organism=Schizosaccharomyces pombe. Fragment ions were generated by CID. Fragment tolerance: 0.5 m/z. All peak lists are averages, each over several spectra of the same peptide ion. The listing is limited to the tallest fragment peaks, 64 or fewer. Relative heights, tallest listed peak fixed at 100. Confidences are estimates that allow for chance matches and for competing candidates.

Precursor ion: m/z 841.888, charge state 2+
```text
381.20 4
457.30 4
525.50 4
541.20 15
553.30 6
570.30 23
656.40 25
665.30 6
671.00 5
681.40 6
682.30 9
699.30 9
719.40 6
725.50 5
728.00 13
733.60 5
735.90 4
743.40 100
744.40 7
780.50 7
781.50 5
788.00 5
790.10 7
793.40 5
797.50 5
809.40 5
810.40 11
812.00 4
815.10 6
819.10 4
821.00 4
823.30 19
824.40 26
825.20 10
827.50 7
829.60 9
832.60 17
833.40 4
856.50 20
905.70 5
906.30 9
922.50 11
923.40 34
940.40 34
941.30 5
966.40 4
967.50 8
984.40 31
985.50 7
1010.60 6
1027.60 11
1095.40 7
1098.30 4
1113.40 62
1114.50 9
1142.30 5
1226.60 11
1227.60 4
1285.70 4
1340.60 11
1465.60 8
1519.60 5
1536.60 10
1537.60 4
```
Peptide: DLNNLEQISDC(+57.02)YAK
Chance of being right: 0.99
Mods: carbamidomethylation on C11; Calculated mass: 1681.7618 Da; Matched intensity: 74%; From protein: Uncharacterized protein C2C4.10c (SPAC2C4.10c, O14043); Residues: 86-99; Taxon: Schizosaccharomyces pombe; Residues whose order the peaks leave open: D1-L2
Identified fragments:
* 381.20 = y3
* 541.20 = y4
* 656.40 = y5
* 743.40 = y6
* 856.50 = y7
* 984.40 = y8
* 1113.40 = y9
* 1226.60 = y10
* 1340.60 = y11
* 671.00 = y11^2+
* 728.00 = y12^2+
* 457.30 = b4
* 570.30 = b5
* 699.30 = b6
* 827.50 = b7
* 940.40 = b8
* 1027.60 = b9
* 1465.60 = b12
* 1536.60 = b13
* 966.40 = y8-H2O
* 967.50 = y8-NH3
* 1095.40 = y9-H2O
* 553.30 = b5-NH3
* 681.40 = b6-H2O
* 682.30 = b6-NH3
* 809.40 = b7-H2O
* 810.40 = b7-NH3
* 922.50 = b8-H2O
* 923.40 = b8-NH3
* 1010.60 = b9-NH3
* 1519.60 = b13-NH3
* 744.40 = y6 13C
* 941.30 = b8 13C
* 985.50 = y8 13C
* 1114.50 = y9 13C
* 1227.60 = y10 13C
* 1537.60 = b13 13C